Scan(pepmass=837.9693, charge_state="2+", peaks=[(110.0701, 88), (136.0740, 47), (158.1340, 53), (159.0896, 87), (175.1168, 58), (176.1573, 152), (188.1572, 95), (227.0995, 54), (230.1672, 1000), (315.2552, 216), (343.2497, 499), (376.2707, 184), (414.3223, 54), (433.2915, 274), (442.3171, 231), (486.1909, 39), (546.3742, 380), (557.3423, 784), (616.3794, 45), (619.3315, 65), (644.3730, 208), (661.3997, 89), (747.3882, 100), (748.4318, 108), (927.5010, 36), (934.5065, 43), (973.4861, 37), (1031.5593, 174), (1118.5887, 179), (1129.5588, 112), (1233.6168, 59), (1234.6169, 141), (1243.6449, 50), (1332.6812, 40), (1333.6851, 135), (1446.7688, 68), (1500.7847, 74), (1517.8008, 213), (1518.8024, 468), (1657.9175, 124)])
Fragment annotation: Imm-W = 159.0896, whole tag = 230.1672, a(1) = 315.2552, b(1) = 343.2497, y(1) = 376.2707, a(2) = 414.3223, y(2) = 433.2915, b(2) = 442.3171, int DSPW = 486.1909, y(3) = 546.3742, b(3) = 557.3423, a(4) = 616.3794, b(4) = 644.3730, y(4) = 661.3997, y(5) = 748.4318, b(6) = 927.5010, y(6) = 934.5065, y(7) = 1031.5593, y(8) = 1118.5887, b(8) = 1129.5588, y(9) = 1233.6168, y(10) = 1332.6812
Assignment: [TMT6plex]-LVDSPWSDLGK[TMT6plex]
Confidence: very high
Modified residues: a TMT 6/10/11-plex tag on the N-terminus and a TMT 6/10/11-plex tag on K11
Chemical formula: C71[13C]8H125N15[15N]2O22
Error: -9.2 ppm
Matched intensity: 71%
Observed mass: 1673.924 Da
Order taken from the database: none

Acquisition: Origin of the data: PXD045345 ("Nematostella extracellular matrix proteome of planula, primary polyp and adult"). The sample is from Nematostella vectensis. Experimental condition: material: decellularized mesoglea (extracellular matrix). Digestion enzyme: trypsin. Mass spectrometer used: Q Exactive.